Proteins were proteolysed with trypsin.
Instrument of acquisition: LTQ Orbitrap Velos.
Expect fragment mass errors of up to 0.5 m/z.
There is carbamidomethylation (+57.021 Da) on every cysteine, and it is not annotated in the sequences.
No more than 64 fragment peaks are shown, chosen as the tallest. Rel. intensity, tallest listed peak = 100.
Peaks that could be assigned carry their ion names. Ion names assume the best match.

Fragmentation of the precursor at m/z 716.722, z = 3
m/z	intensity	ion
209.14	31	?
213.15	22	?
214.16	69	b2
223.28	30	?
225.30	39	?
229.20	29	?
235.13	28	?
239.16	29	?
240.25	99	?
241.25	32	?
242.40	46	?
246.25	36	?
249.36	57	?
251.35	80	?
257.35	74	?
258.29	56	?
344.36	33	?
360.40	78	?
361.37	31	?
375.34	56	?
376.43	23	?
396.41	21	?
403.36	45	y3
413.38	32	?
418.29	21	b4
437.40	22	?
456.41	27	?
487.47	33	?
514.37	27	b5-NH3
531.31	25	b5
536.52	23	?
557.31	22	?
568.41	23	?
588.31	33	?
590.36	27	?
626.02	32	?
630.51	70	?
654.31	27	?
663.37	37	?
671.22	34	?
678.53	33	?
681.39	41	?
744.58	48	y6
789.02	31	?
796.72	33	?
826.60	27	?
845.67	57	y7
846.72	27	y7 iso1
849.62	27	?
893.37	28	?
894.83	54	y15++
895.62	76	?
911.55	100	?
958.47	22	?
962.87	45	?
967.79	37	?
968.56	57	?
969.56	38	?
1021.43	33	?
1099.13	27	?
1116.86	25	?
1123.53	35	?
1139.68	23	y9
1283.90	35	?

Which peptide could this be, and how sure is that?
NVFGLHLIDYMTDILKQK [99%]

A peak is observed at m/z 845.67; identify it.
For m/z 845.67, the assignment is y7: the last 7 residues (TDILKQK), charge 1+.

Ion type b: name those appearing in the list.
b2, b4 and b5.